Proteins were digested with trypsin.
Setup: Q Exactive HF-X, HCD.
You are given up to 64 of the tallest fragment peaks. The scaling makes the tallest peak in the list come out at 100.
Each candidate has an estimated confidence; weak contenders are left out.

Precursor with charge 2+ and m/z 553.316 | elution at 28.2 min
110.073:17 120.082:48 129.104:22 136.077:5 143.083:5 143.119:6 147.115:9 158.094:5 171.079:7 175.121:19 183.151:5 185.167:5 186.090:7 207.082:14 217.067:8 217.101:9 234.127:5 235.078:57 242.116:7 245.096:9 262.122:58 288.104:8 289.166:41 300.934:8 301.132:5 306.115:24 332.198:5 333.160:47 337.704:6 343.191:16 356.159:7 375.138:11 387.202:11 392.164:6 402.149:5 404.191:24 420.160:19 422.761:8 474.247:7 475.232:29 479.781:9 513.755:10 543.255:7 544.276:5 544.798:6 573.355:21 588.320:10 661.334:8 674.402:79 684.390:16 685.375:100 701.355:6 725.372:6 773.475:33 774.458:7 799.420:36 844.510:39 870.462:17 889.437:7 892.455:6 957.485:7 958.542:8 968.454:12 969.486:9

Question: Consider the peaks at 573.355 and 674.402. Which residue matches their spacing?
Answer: Peak-to-peak difference 101.047; matches threonine (T), residue mass 101.048.

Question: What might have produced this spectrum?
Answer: FNAVTGNVKR
Confidence: 0.99

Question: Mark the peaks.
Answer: 674.402 is y(6); 262.122 is b(2); 120.082 is immonium F; 333.160 is b(3); 844.510 is y(8); 773.475 is y(7); 573.355 is y(5); 175.121 is y(1); 245.096 is b(2)-17; 479.781 is y(9)^2+; 422.761 is y(8)^2+; 544.798 is prec-17^2+; 337.704 is y(6)^2+; 158.094 is y(1)-17; 234.127 is a(2)
Likely interfering peptide: M[+15.9949]SANPIANGGR, charge 2, m/z 552.27; its peaks: 235.078 is b(2); 289.166 is y(3); 306.115 is b(3); 420.160 is b(4); 474.247 is y(5); 684.390 is y(7)